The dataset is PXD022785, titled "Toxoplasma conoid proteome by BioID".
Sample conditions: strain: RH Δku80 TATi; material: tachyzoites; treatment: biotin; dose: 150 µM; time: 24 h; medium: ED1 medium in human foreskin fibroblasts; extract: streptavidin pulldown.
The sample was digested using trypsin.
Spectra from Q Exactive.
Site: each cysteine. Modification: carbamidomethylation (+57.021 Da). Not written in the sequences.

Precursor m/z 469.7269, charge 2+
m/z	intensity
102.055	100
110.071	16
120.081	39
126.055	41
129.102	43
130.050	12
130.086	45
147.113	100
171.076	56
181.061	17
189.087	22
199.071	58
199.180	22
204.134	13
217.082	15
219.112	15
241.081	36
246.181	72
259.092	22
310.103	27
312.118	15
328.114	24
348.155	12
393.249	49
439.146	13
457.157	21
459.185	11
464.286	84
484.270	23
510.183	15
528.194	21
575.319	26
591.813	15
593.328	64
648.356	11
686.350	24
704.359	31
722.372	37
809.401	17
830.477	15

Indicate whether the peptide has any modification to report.
Nope.

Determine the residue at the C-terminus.
That is lysine (K).

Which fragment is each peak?
a1	102.055
immonium F	120.081
y1-H2O	129.102
y1-NH3	130.086
y1	147.113
a2	189.087
b2-H2O	199.071
b2	217.082
int(AF)	219.112
int(EE-H2O)	241.081
y2	246.181
int(EE)	259.092
b3-H2O	328.114
int(EAF)	348.155
y3	393.249
b4-H2O	457.157
y4	464.286
b5-H2O	528.194
y5-H2O	575.319
y5	593.328
y6-H2O	704.359
y6	722.372
y7	809.401

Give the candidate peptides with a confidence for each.
ESEEAFVK
Confidence in the match: very high, 99%
Close rivals: -